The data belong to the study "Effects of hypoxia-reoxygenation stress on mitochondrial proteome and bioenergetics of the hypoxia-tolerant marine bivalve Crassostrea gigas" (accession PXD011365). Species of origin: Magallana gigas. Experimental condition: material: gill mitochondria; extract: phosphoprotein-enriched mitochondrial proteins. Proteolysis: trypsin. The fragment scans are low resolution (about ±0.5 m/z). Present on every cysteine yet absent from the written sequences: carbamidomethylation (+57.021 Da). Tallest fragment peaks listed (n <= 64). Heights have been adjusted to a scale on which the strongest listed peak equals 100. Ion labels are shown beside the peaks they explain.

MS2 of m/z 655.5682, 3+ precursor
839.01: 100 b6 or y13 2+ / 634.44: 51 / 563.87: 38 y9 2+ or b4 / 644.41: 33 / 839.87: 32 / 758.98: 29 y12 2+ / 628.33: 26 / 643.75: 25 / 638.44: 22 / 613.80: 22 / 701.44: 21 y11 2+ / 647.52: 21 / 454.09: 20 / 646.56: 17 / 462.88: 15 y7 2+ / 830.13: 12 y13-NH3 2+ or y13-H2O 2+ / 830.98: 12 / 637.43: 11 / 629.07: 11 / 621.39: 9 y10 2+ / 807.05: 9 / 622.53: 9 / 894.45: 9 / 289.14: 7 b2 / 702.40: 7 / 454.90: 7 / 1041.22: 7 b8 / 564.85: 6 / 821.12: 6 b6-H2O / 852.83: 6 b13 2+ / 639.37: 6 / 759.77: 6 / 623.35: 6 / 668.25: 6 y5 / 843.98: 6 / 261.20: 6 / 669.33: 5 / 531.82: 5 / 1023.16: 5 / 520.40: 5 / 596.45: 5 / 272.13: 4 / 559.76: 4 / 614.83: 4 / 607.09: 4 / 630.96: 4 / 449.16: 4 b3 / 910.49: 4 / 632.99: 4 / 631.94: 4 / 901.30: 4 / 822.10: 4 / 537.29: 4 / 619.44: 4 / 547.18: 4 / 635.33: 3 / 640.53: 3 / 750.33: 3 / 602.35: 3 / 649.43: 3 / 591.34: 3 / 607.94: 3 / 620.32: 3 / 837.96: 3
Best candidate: CQCDCDSDQKMM[+15.9949]ENK
Confidence in the match: more likely than not, 75%
Alternatives: CQCDCDSDQKM[+15.9949]MENK (less likely, 25%)
Localization is not certain.
Precursor neutral mass: 1963.683 Da